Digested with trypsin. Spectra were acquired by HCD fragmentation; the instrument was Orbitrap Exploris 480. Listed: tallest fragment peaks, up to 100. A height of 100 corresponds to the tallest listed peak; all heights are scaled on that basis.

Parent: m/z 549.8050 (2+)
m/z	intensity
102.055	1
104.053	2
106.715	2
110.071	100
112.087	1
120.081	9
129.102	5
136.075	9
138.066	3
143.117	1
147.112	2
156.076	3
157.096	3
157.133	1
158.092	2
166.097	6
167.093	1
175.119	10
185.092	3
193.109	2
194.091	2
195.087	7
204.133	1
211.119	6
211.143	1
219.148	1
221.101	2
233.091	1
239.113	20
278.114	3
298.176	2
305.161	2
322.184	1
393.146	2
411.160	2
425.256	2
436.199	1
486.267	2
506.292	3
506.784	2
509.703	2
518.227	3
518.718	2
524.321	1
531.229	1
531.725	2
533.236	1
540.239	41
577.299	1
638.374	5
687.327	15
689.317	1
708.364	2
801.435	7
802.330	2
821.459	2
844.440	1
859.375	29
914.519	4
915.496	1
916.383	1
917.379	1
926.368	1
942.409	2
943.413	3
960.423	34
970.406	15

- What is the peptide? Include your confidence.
  SPLYNVLHR
P(correct): 99%
Other candidates: nothing close

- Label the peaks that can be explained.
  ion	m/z
imm H	110.07
imm R-NH3	112.09
imm Y	136.08
a2+	157.10
y1-NH3+	158.09
y1+	175.12
b2+	185.09
b3+	298.18
y8++	506.29
y5+	638.37
y6+	801.44
y7+	914.52
Likely co-fragmented peptide: HTGDFSMFR, charge 2, m/z 549.24; its peaks: b2+ 239.11, y2+ 322.18, b4+ 411.16, y5+ 687.33, y7+ 859.38, y8+ 960.42